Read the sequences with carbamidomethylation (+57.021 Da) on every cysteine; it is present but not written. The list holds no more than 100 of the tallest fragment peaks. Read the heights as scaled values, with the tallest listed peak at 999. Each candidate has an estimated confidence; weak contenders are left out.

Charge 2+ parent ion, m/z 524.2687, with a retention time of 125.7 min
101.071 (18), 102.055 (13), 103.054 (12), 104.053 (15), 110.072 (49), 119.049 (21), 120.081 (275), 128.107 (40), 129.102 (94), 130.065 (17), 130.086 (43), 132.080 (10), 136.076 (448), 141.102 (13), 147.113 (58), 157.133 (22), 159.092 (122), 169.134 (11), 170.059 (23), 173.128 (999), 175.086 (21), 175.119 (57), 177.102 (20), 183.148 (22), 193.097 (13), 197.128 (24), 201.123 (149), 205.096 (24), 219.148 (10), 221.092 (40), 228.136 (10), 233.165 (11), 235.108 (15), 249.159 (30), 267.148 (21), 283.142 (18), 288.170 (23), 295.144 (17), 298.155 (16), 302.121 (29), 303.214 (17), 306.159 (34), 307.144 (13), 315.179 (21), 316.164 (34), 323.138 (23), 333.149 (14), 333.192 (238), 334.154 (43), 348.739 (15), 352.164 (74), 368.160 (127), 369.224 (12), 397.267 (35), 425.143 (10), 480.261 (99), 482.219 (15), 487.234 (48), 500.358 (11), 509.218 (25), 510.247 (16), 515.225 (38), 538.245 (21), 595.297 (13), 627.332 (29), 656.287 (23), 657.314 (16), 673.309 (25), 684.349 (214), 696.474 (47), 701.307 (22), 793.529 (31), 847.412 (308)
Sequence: SLYGFFWK
Certainty: firm
Alternative assignments: none found
Formula: C55H70N10O11 | Monoisotopic mass: 1046.5226 Da | Error: +0.3 ppm | Explained intensity: 79% | Cleavages seen: 6 of 7 | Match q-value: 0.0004 | Organism: Mus musculus | Precursor neutral mass: 1046.523 Da | Order not shown by the fragments: S1-L2
Assigned peaks:
  120.081 imm. F
  129.102 y1-H2O
  130.086 y1-NH3
  136.076 imm. Y
  147.113 y1
  159.092 imm. W
  173.128 a2
  177.102 internal GF-CO
  193.097 internal YG-CO
  201.123 b2
  205.096 internal GF
  221.092 internal YG
  267.148 internal FF-CO
  295.144 internal FF
  306.159 internal FW-CO
  315.179 y2-H2O
  316.164 y2-NH3
  333.192 y2
  334.154 internal FW
  352.164 internal GFF
  368.160 internal YGF
  480.261 y3
  515.225 internal YGFF
  538.245 internal GFFW
  627.332 y4
  684.349 y5
  847.412 y6

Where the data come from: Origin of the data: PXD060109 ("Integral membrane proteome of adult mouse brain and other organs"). The sample was obtained from Mus musculus. Recorded for this sample: genotype: wild type; material: kidney; extract: integral membrane fraction (carbonate-extracted); time: adult. Digest: trypsin.